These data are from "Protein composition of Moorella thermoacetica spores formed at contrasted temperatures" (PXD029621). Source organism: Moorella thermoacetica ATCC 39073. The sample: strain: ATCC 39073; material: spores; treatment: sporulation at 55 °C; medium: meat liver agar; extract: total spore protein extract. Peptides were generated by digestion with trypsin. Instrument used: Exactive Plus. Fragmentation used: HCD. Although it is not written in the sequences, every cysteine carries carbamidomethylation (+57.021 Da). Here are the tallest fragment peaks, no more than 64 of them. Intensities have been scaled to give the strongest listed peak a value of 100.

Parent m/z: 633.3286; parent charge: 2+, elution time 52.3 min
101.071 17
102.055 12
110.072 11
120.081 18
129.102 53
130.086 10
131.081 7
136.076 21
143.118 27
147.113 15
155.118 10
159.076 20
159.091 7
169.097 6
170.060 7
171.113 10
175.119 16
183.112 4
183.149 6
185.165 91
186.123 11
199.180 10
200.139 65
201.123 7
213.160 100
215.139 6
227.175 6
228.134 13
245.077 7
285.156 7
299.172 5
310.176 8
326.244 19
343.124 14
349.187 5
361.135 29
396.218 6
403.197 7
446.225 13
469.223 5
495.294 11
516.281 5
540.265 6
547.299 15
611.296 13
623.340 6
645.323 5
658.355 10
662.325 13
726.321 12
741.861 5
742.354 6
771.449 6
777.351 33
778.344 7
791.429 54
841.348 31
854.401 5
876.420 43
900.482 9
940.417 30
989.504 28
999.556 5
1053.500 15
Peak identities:
175.119 y(1) +R
469.223 y(3) +FM[+15.9949]
540.265 y(4) +A
611.296 y(5) +A
726.321 y(6) +D
841.348 y(7) +D
940.417 y(8) +V
1053.500 y(9) +I
213.160 b(2) +VL
326.244 b(3) +I
547.299 y(5)-CH4SO
662.325 y(6)-CH4SO
777.351 y(7)-CH4SO
876.420 y(8)-CH4SO
989.504 y(9)-CH4SO
185.165 a(2)
120.081 imm F
Putative peptide: VLIVDDAAFM[+15.9949]R
Match probability: 0.99
Modifications: oxidation on M10
Error: -4.7 ppm
Share of listed intensity explained: 45%
Bonds covered: 8 of 10
Measured neutral mass: 1264.643 Da
Stretches of unproven order: V1-L2, F9-M10